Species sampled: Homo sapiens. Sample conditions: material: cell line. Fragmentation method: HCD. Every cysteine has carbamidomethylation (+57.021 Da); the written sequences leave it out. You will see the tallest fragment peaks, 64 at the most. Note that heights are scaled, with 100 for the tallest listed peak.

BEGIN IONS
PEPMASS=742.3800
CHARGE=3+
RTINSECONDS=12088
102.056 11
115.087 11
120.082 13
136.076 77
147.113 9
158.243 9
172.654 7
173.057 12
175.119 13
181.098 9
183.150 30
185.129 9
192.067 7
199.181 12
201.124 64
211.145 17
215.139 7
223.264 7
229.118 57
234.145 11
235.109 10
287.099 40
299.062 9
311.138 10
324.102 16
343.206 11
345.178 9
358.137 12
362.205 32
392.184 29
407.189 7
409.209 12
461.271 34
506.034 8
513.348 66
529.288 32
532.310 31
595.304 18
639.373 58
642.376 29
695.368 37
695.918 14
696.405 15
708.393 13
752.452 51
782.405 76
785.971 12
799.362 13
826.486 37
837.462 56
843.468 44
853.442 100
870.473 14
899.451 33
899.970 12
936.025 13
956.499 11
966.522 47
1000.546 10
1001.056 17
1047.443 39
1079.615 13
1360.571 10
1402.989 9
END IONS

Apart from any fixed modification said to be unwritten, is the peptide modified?
No, there is none to report.

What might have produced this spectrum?
DIYCPPETAVLLASYAVQSK 99%

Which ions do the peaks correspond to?
E immonium at 102.056; Y immonium at 136.076; y1 at 147.113; internal LA at 185.129; a2 at 201.124; b2 at 229.118; y2 at 234.145; internal YA at 235.109; internal YC at 324.102; y3-NH3 at 345.178; y3 at 362.205; b3 at 392.184; y4 at 461.271; y5 at 532.310; y6 at 695.368; y7 at 782.405; y16++ at 837.462; y8 at 853.442; y9 at 966.522; b9 at 1047.443; y10 at 1079.615

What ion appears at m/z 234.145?
What appears at m/z 234.145 is y2, namely the last 2 residues (SK), charge 1+.

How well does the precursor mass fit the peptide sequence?
m/z calculated: 742.3768. Resulting error: +4.3 ppm.

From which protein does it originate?
Moesin (MSN, P26038), residues 114 to 133.

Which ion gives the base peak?
m/z 853.442 corresponds to y8, i.e. the last 8 residues (ASYAVQSK), charge 1+.